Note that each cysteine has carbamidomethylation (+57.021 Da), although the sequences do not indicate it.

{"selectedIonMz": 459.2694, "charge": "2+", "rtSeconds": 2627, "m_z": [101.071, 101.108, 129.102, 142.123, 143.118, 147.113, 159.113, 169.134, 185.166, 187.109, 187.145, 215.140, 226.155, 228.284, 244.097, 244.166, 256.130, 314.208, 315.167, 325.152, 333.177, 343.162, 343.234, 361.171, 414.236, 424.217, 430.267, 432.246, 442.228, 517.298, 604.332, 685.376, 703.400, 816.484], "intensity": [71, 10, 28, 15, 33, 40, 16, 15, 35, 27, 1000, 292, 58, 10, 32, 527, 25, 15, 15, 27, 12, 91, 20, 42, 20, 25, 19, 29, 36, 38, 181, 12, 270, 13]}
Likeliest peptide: TLVSSSVPK (confidence 0.99)
Modified residues: none
Calculated mass: 916.5229 Da
Share of listed intensity explained: 84%
Backbone bonds with an ion: 8 of 8
Precursor neutral mass: 916.524 Da
Order taken from the database: none
Annotation: K immonium 101.108; y1-H2O 129.102; y1 147.113; VS-CO internal 159.113; VS internal 187.109; a2 187.145; b2 215.140; y2-H2O 226.155; y2 244.166; b3 314.208; y3 343.234; VSSS internal 361.171; y4 430.267; y5 517.298; y6 604.332; y7 703.400; y8 816.484

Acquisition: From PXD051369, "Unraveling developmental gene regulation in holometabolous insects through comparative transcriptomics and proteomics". The specimen is from Bombyx mori. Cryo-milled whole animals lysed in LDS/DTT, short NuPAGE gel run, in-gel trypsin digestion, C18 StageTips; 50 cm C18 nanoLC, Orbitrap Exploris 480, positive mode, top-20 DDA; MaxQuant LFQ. Sample details: material: whole animal; time: pupa, day 3 post-pupation; stage: pupa. Enzymatic digestion was performed using trypsin. The measurements used Orbitrap Exploris 480 as the mass spectrometer and HCD for fragmentation.